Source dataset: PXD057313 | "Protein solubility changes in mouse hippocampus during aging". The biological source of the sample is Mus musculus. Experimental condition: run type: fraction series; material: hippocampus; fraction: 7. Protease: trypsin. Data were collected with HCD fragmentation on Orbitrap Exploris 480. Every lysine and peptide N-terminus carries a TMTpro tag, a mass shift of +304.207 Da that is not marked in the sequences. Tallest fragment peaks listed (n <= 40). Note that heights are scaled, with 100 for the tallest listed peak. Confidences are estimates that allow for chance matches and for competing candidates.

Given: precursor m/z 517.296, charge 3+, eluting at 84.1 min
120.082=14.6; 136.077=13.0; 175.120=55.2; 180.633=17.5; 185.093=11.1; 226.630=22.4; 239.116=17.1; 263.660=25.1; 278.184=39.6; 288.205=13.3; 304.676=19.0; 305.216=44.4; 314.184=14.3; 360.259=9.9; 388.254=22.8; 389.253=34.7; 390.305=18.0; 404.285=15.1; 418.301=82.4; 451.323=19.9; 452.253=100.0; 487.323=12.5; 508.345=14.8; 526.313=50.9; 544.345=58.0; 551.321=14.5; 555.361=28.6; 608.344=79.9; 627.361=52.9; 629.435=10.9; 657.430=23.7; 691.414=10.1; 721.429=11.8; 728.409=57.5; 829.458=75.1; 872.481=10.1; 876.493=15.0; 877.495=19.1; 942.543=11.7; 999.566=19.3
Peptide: M(ox)VGLTTTHTLR
Conf.: 0.90
Modifications: oxidation on M1 | Molecular formula: C60[13C]7H117N17[15N]2O20S | Calculated mass: 1548.8619 Da | Matched intensity: 65% | Cleavages seen: 10 of 10 | Protein: EPM2A-interacting protein 1 (Epm2aip1, Q8VEH5) | Taxon: Mus musculus | Neutral mass: 1548.866 Da
What each peak is: {"b1": 452.253, "b3": 608.344, "y7": 829.458, "b3-CH4SO": 544.345, "y6": 728.409, "y1": 175.120, "y5": 627.361, "y4": 526.313, "tag ion": 305.216, "y3": 389.253, "y4^2": 263.660, "b4-CH4SO": 657.430, "y9": 999.566, "int(TH)": 239.116, "b2": 551.321, "y5^2": 314.184, "y2": 288.205, "b2-CH4SO": 487.323, "b4": 721.429, "y8": 942.543}